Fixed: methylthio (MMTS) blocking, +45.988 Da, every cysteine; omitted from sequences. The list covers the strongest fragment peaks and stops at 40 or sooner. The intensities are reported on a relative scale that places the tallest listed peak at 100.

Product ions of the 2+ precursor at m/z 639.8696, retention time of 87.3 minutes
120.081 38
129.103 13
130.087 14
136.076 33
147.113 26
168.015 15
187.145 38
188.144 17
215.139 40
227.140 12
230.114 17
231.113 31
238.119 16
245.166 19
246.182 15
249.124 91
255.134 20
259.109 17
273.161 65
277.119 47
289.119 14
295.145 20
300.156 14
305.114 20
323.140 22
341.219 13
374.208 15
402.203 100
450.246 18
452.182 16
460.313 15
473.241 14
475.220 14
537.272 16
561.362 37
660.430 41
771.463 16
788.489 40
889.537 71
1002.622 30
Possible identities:
#1 EFLTQVTTLVK	99%
Chemical formula: C59H99N13O18; Share of listed intensity explained: 55%; Bond coverage: 8 of 10; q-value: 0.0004; Measured neutral mass: 1277.725 Da; Order not fixed by the main ion series: E1-F2, T8-L9
Peak labels:
mz,ion
147.113,y1
246.182,y2
460.313,y4
561.362,y5
660.430,y6
788.489,y7
889.537,y8
1002.622,y9
277.119,b2
129.103,y1-H2O
130.087,y1-NH3
771.463,y7-NH3
259.109,b2-H2O
473.241,b4-H2O
249.124,a2
187.145,int(LT-CO)
215.139,int(LT)
230.114,int(TQ)
120.081,immonium F

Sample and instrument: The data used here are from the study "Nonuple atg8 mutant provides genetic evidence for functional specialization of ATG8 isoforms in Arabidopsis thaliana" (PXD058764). Derived from Arabidopsis thaliana. Peptides were generated by digestion with trypsin. Setup: Orbitrap Exploris 480, HCD.